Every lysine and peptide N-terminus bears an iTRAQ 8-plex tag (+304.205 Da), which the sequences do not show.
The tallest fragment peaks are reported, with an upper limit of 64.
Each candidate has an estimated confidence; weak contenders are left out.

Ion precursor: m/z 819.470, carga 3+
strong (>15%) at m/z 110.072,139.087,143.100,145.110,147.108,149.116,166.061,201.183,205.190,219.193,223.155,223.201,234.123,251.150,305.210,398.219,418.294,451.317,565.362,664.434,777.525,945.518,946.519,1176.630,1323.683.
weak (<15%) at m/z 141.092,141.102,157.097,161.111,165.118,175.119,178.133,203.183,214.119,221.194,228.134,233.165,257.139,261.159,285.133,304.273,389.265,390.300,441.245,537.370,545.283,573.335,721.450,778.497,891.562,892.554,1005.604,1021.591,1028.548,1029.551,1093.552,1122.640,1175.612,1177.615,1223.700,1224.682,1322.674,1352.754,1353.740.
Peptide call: LFVGGLNVETTEDGLRK
Reliability: very strong, 99%
Modifications: only the fixed ones
Calculated mass: 2455.3896 Da
From protein: Heteroous nuclear ribonucleoprotein A0 (A0A3Q1ECW1)
Residues: 15-31
Organism: Acanthochromis polyacanthus
Observed mass: 2455.388 Da
Annotation: {"b1": 418.294, "y15 2+": 946.519, "b2": 565.362, "cleaved tag": 305.210, "y4": 777.525, "b3": 664.434, "y1": 451.317, "a1": 390.300, "b7": 1005.604, "y8": 1223.700, "a2": 537.370, "b4": 721.450, "internal GGL": 228.134, "y4 2+": 389.265, "y7": 1122.640, "y5": 892.554, "internal VGG": 214.119, "b6": 891.562, "y6": 1021.591}

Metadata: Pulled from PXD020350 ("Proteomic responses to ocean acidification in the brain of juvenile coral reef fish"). The sample was taken from Acanthochromis polyacanthus. Experimental condition: material: whole brain; time: juvenile, 5 weeks old; extract: protein, tryptic peptides, SCX fractionated; mixed channels: control and elevated CO2 (short-term, long-term, inter-generational) for sensitive and tolerant parental phenotypes. Digested with trypsin. Recorded on Q Exactive HF.